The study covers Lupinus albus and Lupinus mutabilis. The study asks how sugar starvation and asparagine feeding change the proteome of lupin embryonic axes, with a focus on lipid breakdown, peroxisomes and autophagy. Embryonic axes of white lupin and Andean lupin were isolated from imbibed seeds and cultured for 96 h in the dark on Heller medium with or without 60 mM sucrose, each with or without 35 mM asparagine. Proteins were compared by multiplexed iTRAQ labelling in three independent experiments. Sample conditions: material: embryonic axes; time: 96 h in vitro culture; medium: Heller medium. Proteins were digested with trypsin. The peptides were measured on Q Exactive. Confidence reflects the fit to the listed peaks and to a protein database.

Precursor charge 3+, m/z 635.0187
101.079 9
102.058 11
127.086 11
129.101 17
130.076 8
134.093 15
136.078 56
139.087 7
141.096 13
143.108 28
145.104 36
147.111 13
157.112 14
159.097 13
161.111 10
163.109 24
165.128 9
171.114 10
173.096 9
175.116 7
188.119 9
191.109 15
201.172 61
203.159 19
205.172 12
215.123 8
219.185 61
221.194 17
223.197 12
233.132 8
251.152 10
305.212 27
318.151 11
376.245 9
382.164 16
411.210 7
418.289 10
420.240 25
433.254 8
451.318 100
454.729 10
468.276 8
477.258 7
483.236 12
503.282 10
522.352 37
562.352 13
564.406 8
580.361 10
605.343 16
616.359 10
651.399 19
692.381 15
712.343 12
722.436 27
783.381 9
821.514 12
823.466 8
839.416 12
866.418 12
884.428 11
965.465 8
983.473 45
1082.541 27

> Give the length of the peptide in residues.
The peptide is 13 residues long.

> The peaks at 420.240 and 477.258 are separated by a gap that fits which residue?
The separation is 57.018, consistent with glycine (G) at residue mass 57.021.

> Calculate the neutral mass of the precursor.
1902.034 Da, calculated as (m/z − 1.00728) × 3.

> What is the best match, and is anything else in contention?
(itraq8)-DGQSFSGVVAEAK(itraq8)
Probability: 99%

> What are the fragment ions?
tag ion at 305.212 | b1 at 420.240 | y1 at 451.318 | b2 at 477.258 | y2 at 522.352 | y3 at 651.399 | y4 at 722.436 | y5 at 821.514 | b5 at 839.416 | b7-H2O at 965.465 | b7 at 983.473 | b8 at 1082.541